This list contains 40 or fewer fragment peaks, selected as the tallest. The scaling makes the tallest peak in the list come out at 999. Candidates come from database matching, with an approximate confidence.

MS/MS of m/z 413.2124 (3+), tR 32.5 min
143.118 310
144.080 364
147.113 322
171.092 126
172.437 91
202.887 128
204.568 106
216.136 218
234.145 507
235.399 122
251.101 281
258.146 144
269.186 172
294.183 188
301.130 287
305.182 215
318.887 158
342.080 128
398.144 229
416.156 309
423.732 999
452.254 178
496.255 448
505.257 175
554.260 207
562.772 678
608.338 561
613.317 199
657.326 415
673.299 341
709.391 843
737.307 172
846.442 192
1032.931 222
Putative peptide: IDYHTGVFASK - very strong
Mods: none
Monoisotopic mass: 1236.6139 Da
Error: +1.2 ppm
Matched intensity: 63%
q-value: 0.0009
Order not shown by the fragments: G6-V7
Identified fragments:
143.118 310 ?
144.080 364 ?
147.113 322 y1
171.092 126 ?
172.437 91 ?
202.887 128 ?
204.568 106 ?
216.136 218 y2-H2O
234.145 507 y2
235.399 122 ?
251.101 281 ?
258.146 144 internal-TGV
269.186 172 ?
294.183 188 ?
301.130 287 internal-YH
305.182 215 y3
318.887 158 ?
342.080 128 ?
398.144 229 ?
416.156 309 internal-DYH
423.732 999 y8^2+
452.254 178 y4
496.255 448 y9-H2O^2+
505.257 175 y9^2+
554.260 207 y10-NH3^2+
562.772 678 y10^2+
608.338 561 y6
613.317 199 ?
657.326 415 ?
673.299 341 ?
709.391 843 y7
737.307 172 ?
846.442 192 y8
1032.931 222 ?

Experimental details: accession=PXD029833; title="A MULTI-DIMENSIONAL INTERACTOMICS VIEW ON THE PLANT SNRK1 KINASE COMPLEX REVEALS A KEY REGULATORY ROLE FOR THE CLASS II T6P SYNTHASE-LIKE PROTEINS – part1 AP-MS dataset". Sampled organism(s): Arabidopsis thaliana. The study maps the protein interaction landscape of the plant SnRK1 kinase complex in Arabidopsis. This part holds affinity purification–mass spectrometry runs of GSrhino-tagged SnRK1 subunits and interactors, expressed in cell cultures or seedlings, with some experiments using DSP cross-linking or digitonin. The digesting enzyme was trypsin.